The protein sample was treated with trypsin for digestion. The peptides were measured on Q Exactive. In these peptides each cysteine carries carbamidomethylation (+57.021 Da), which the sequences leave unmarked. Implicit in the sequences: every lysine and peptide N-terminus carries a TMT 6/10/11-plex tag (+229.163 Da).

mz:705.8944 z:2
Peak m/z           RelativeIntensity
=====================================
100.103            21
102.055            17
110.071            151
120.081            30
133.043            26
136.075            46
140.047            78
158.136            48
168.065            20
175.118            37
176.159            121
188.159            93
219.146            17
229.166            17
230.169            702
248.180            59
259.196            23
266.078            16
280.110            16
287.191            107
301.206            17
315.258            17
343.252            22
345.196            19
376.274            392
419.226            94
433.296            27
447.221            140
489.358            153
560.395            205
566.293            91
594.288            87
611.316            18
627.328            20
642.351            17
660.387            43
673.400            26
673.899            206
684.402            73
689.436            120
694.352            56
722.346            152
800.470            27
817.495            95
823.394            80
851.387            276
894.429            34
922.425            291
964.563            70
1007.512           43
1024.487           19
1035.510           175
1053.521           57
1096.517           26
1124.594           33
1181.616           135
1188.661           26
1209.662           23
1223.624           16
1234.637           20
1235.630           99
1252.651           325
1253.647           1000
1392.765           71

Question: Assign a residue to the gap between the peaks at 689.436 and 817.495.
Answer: The residue mass of glutamine (Q) is 128.059, which matches the gap of 128.059.

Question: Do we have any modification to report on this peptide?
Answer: Nope.

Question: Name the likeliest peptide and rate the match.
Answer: GCFQEALK
P(correct): 99%
Lower-ranked matches: -

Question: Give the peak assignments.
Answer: {"376.274": "y1", "489.358": "y2", "560.395": "y3", "689.436": "y4", "817.495": "y5", "964.563": "y6", "1124.594": "y7", "287.191": "b1", "447.221": "b2", "594.288": "b3", "722.346": "b4", "851.387": "b5", "922.425": "b6", "1035.510": "b7", "800.470": "y5-17", "259.196": "a1", "419.226": "a2", "566.293": "a3", "694.352": "a4", "823.394": "a5", "894.429": "a6", "1007.512": "a7", "102.055": "imm(E)", "120.081": "imm(F)", "133.043": "imm(C(cam))", "230.169": "cleaved tag"}